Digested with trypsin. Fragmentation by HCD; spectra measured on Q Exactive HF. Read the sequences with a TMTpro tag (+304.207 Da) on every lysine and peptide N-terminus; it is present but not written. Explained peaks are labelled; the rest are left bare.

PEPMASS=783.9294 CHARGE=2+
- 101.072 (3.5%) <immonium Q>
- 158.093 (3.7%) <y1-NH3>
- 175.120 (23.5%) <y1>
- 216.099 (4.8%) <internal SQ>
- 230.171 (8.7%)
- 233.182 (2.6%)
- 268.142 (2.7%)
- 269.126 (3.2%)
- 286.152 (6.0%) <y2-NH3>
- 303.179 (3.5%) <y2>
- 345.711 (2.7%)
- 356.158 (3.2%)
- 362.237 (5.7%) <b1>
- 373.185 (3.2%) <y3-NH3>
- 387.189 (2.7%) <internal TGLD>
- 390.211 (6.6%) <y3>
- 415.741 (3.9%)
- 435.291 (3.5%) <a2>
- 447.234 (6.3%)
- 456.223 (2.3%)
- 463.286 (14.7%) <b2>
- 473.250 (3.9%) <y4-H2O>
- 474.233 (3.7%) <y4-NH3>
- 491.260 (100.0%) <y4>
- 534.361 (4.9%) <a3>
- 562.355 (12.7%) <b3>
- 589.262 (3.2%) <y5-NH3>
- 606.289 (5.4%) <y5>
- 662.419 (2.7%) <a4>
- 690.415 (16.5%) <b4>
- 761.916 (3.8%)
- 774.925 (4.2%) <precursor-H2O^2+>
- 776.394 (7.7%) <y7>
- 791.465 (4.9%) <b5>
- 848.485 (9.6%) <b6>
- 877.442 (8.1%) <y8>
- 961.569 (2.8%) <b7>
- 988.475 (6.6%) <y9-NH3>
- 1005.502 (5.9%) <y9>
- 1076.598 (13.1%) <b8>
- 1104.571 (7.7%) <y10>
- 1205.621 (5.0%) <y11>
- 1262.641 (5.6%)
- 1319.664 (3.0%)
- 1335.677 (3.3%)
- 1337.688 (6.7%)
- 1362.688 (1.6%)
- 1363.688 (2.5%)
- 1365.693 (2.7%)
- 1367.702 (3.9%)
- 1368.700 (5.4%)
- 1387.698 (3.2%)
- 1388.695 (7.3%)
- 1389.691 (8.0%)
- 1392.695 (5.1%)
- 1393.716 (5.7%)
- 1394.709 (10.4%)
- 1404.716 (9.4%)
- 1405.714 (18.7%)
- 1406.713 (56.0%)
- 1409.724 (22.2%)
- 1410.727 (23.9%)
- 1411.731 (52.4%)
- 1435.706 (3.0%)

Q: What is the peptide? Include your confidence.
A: GTVQTGLDTSQR
ID confidence: secure

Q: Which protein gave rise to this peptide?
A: Perilipin-4 (Plin4, O88492), residues 774 to 785.